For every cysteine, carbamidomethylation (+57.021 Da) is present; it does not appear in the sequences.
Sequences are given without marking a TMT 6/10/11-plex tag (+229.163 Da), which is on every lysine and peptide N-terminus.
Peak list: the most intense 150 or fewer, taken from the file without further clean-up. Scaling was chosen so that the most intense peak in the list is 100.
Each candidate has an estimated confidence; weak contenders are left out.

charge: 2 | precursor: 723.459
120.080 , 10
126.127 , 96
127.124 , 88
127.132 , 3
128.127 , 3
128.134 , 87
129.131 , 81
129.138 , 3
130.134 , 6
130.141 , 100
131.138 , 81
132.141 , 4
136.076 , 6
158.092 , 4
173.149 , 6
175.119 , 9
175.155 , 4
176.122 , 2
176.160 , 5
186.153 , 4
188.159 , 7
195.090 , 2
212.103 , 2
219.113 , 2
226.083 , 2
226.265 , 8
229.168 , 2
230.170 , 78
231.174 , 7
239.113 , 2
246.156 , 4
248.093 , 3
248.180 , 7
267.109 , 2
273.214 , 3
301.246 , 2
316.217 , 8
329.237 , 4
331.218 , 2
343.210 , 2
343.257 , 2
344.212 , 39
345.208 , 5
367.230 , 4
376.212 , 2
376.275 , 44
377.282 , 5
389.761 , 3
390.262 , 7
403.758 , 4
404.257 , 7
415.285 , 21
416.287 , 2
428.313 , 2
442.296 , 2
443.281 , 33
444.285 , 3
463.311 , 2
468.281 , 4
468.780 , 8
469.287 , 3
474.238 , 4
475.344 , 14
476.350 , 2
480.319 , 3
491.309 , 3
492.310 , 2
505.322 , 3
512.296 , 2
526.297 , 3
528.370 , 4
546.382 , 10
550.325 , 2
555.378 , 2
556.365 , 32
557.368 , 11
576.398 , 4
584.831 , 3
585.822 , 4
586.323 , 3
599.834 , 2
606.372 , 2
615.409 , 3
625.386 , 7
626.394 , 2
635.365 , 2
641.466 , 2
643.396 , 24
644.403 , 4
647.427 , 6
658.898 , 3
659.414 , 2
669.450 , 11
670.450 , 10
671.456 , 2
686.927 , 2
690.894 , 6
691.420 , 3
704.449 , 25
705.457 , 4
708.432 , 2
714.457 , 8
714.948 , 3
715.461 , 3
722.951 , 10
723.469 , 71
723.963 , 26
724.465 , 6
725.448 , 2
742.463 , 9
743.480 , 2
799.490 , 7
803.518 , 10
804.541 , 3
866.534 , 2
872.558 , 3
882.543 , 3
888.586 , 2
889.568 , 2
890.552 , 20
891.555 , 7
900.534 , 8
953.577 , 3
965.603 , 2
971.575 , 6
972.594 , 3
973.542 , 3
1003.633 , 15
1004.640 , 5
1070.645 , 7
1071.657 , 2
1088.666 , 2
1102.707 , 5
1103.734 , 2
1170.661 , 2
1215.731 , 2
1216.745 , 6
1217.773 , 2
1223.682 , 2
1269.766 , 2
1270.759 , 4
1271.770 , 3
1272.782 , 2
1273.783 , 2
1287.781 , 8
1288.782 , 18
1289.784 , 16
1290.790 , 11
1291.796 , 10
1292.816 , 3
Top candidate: NVLSVGTAVK (very high, 99%)
PTMs: only the fixed ones; Theoretical neutral mass: 1444.9019 Da; Matched intensity: 68%; Backbone bonds with an ion: 9 of 9; Organism: Homo sapiens; Neutral mass: 1444.903 Da
Marked peaks: 376.28 (y1) | 475.34 (y2) | 546.38 (y3) | 647.43 (y4) | 704.45 (y5) | 803.52 (y6) | 890.55 (y7) | 1003.63 (y8) | 1102.71 (y9) | 344.21 (b1) | 443.28 (b2) | 556.37 (b3) | 643.40 (b4) | 742.46 (b5) | 799.49 (b6) | 900.53 (b7) | 971.58 (b8) | 1070.65 (b9) | 625.39 (b4-18) | 316.22 (a1) | 415.29 (a2) | 528.37 (a3) | 714.46 (parent-18^2+) | 714.95 (parent-17^2+) | 230.17 (intact tag) | 126.13 (tag reporter) | 127.12 (tag reporter) | 127.13 (tag reporter) | 128.13 (tag reporter) | 128.13 (tag reporter) | 129.13 (tag reporter) | 129.14 (tag reporter) | 130.13 (tag reporter) | 130.14 (tag reporter) | 131.14 (tag reporter) | 132.14 (tag reporter M+1) | 231.17 (intact tag M+1) | 377.28 (y1 M+1) | 416.29 (a2 M+1) | 444.29 (b2 M+1) | 476.35 (y2 M+1) | 557.37 (b3 M+1) | 626.39 (b4-18 M+1) | 644.40 (b4 M+1) | 705.46 (y5 M+1) | 891.56 (y7 M+1) | 1004.64 (y8 M+1) | 1071.66 (b9 M+1)

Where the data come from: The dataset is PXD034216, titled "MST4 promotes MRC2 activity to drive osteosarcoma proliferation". Taxonomy: Homo sapiens. Sample conditions: strain: SaOS-2; material: osteosarcoma cells; tmt mix: MST4 overexpression and empty vector control, three replicates each. Digestion was done with trypsin. Which instrument and fragmentation? Orbitrap Fusion and HCD.